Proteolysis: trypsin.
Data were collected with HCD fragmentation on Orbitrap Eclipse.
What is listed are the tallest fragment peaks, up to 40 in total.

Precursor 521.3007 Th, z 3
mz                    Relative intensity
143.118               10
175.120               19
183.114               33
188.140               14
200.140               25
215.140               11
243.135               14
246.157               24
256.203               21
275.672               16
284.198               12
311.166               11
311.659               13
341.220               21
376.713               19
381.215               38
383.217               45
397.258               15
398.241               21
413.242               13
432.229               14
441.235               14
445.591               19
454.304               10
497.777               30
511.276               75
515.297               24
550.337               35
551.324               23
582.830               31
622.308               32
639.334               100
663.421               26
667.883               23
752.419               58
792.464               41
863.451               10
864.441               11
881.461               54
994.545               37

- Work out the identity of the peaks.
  [(175.120, "y1"), (246.157, "y2"), (383.217, "y3"), (511.276, "y4"), (639.334, "y5"), (752.419, "y6"), (376.713, "y6++"), (881.461, "y7"), (441.235, "y7++"), (994.545, "y8"), (497.777, "y8++"), (582.830, "y9++"), (667.883, "y10++"), (445.591, "y10+++"), (398.241, "b3"), (341.220, "b5++"), (622.308, "y5-NH3"), (311.659, "y5-NH3++"), (863.451, "y7-H2O"), (864.441, "y7-NH3"), (432.229, "y7-H2O++"), (381.215, "b3-NH3"), (550.337, "b4-H2O"), (551.324, "b4-NH3"), (275.672, "b4-H2O++"), (663.421, "b5-H2O"), (792.464, "b6-H2O"), (200.140, "a2"), (515.297, "prec-H2O+++"), (215.140, "LE-CO internal"), (243.135, "LE internal"), (256.203, "K(ac)L-CO internal"), (284.198, "K(ac)L internal"), (413.242, "K(ac)LE internal"), (454.304, "K(ac)K(ac)L internal"), (143.118, "imm. K(ac)")]

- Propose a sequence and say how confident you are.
  QVK(ac)K(ac)LEIQQHAR (90%)